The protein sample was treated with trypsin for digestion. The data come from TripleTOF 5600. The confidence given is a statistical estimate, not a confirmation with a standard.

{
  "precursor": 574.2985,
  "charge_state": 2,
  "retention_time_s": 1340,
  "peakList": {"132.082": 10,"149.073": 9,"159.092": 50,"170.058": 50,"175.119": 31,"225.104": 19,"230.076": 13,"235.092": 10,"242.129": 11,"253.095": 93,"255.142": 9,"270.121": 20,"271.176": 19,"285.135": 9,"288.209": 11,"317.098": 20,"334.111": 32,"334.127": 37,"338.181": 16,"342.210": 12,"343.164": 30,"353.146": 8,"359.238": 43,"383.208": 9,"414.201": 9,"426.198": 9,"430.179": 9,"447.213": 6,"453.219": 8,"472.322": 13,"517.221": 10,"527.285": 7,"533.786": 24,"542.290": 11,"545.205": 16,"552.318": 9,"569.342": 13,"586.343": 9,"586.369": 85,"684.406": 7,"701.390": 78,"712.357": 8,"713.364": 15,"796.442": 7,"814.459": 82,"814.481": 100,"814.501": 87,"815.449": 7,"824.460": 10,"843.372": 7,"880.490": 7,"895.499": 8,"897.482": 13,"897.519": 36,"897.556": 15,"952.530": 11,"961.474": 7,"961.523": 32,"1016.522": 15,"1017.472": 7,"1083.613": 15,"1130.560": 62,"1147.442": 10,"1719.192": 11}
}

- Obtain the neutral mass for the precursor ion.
  1146.582 Da, the result of (m/z minus 1.00728) times 2.

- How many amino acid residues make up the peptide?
  Residue count: 9.

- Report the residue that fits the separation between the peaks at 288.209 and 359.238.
  Gap: 71.029 | Match: alanine (A) | Residue mass: 71.037

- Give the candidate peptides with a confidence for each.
  WM[Oxidation]IDNIAIR
Est. probability: 99%

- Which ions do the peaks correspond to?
    159.092 imm. W
  175.119 y1
  270.121 b2-CH4SO
  271.176 y2-NH3
  288.209 y2
  334.127 b2
  342.210 y3-NH3
  343.164 internal IDN
  359.238 y3
  383.208 b3-CH4SO
  414.201 internal DNIA
  447.213 b3
  472.322 y4
  569.342 y5-NH3
  586.369 y5
  701.390 y6
  796.442 y7-H2O
  814.481 y7
  843.372 b7-NH3
  897.519 y8-CH4SO
  961.523 y8

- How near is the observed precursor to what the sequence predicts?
  Since the calculated m/z is 574.3001, the error works out to -2.7 ppm.

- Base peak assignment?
  m/z 814.481 is assigned as y7, that is, the last 7 residues (IDNIAIR), charge 1+.